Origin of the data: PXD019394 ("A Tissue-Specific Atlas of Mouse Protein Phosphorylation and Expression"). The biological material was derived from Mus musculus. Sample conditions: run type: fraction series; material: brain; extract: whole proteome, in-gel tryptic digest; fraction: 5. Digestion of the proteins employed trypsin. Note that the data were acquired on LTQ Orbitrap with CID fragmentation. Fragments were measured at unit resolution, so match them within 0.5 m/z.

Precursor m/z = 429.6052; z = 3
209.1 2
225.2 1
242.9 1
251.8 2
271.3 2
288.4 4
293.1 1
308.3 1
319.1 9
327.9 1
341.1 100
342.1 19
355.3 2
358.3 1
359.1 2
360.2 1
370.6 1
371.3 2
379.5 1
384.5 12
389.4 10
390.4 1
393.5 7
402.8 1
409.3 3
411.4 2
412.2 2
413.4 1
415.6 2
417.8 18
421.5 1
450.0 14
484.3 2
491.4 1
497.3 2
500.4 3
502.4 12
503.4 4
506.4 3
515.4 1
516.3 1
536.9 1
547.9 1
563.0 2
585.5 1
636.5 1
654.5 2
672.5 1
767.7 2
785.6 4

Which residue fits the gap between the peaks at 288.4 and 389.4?
That is a gap of 101.0, so it matches threonine (T) (residue mass 101.0).

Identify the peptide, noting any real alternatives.
SGLLLTSILTIR
Chance of being right: 0.99

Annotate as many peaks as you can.
288.4 -> y2+, 384.5 -> b8-H2O++, 389.4 -> y3+, 390.4 -> y3+ iso1, 450.0 -> b9++ or y8-H2O++, 484.3 -> b5+, 500.4 -> b10++, 502.4 -> y4+, 503.4 -> y4+ iso1, 506.4 -> y9-H2O++, 767.7 -> b8-H2O+, 785.6 -> b8+

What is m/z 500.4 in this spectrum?
What appears at m/z 500.4 is b10++, namely the first 10 residues (SGLLLTSILT), charge 2+.

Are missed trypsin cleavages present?
The peptide contains none.